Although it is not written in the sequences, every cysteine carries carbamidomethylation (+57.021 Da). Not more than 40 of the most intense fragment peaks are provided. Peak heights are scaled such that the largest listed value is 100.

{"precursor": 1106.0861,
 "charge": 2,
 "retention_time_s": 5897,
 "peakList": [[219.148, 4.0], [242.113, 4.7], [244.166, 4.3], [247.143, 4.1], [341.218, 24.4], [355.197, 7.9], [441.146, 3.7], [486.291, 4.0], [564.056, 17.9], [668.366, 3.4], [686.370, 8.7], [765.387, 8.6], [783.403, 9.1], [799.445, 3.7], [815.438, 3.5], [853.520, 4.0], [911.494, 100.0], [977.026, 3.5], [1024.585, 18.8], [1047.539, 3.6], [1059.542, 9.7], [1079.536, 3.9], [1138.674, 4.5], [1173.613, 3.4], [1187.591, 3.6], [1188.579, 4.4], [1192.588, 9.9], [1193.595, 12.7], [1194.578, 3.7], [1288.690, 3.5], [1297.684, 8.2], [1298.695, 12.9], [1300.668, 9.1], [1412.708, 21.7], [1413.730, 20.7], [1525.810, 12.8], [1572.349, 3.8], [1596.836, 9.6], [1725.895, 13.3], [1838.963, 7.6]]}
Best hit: GTTLLEALDCILPPTRPTDK
Reliability: strong
Lower-ranked matches: none
Mods: only the fixed ones
Calculated mass: 2210.1617 Da
Precursor mass error: -1.8 ppm
Matched intensity: 59%
Stretches of unproven order: G1-L4, C10-I11, P13-K20
Assigned peaks:
242.113,b3-H2O
355.197,b4-H2O
486.291,b5
668.366,b7-H2O
686.370,b7
799.445,b8
911.494,y8
1024.585,y9
1187.591,b11
1297.684,y11
1298.695,y11 isotope
1300.668,b12
1412.708,y12
1525.810,y13
1596.836,y14
1725.895,y15
1838.963,y16

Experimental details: Sample source (organism): Homo sapiens. Frag. method: HCD.